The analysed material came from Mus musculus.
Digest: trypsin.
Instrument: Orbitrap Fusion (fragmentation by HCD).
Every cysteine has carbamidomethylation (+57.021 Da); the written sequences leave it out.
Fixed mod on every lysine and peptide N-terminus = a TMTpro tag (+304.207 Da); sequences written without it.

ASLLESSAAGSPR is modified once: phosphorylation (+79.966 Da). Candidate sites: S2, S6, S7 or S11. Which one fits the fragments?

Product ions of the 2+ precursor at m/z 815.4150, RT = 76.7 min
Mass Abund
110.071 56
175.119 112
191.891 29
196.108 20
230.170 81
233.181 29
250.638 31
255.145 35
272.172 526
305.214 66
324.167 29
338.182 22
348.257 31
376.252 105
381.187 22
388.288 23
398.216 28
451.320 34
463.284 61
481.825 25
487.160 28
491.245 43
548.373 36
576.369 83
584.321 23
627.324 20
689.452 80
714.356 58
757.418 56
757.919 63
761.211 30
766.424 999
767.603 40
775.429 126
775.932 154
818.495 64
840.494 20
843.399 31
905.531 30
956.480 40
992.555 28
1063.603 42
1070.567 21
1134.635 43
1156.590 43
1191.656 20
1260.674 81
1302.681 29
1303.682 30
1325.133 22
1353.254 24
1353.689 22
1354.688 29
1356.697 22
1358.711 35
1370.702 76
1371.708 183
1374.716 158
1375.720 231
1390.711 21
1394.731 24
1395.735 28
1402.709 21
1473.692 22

Evidence: b7 at 992.555, b8 at 1063.603 and b9 at 1134.635. Fits S11. Does not fit S7. Agreement with b6 at 905.531, b8 at 1063.603 and b9 at 1134.635 is found for S11 but not for S6. Evidence: b3 at 576.369, b4 at 689.452 and b5 at 818.495. Fits S11. Does not fit S2. The position is S11, as in ASLLESSAAGS[Phospho]PR.

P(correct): 0.99
Matched peaks:
ion	m/z
p-H3PO4²⁺	766.424
y2	272.172
y1	175.119
b1	376.252
b3	576.369
b11-H3PO4	1260.674
b4	689.452
tag ion	305.214
b5	818.495
b2	463.284
y8-H3PO4	714.356
y12-H3PO4	1156.590
b9	1134.635
b8	1063.603
y10-H3PO4	956.480
a3	548.373
y2-NH3	255.145
a1	348.257
y9-H3PO4	843.399
b6	905.531
b7	992.555
y4-H3PO4	398.216
b10	1191.656
y7-H3PO4	627.324